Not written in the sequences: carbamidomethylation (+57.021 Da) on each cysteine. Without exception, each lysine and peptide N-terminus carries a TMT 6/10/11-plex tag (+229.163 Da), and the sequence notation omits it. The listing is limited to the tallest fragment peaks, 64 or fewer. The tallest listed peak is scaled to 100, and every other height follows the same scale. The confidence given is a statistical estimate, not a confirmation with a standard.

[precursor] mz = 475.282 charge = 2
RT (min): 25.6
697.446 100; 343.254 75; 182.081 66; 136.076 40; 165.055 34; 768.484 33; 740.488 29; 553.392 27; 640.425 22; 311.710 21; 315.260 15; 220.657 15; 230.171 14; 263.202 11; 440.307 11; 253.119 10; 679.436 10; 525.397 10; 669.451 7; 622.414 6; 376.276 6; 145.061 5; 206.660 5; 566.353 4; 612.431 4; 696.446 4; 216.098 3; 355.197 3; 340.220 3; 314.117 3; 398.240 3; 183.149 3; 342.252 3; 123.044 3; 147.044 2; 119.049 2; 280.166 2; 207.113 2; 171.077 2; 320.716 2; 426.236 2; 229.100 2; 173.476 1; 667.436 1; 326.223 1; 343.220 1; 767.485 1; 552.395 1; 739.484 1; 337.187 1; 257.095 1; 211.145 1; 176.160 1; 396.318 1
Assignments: 182.081 (y1 +Y), 253.119 (y2 +A), 343.254 (b1 +L), 440.307 (b2 +P), 553.392 (b3 +I), 640.425 (b4 +S), 697.446 (b5 +G), 768.484 (b6 +A), 622.414 (b4-H2O), 679.436 (b5-H2O), 315.260 (a1), 525.397 (a3), 612.431 (a4), 669.451 (a5), 740.488 (a6), 145.061 (internal-SG), 183.149 (internal-PI-CO), 211.145 (internal-PI), 216.098 (internal-SGA), 355.197 (internal-PISG), 426.236 (internal-PISGA), 136.076 (imm. Y), 230.171 (whole tag)
Best candidate: LPISGAY (99%)
Theoretical neutral mass: 948.5483 Da | Explained intensity: 78% | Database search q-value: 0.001 | Precursor neutral mass: 948.549 Da | Specificity: one end was not made by the enzyme | Residues the ladder does not order: none

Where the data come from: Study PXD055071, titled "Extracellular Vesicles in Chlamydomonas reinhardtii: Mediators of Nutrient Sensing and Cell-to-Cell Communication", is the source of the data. Origin (species): Chlamydomonas reinhardtii. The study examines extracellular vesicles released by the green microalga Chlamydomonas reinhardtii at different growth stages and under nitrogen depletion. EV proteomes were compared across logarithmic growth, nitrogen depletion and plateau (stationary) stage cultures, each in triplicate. Experimental condition: material: extracellular vesicles from culture medium. Protease for the digest: trypsin. Peptides were fragmented with HCD and the spectra were recorded on Orbitrap Fusion.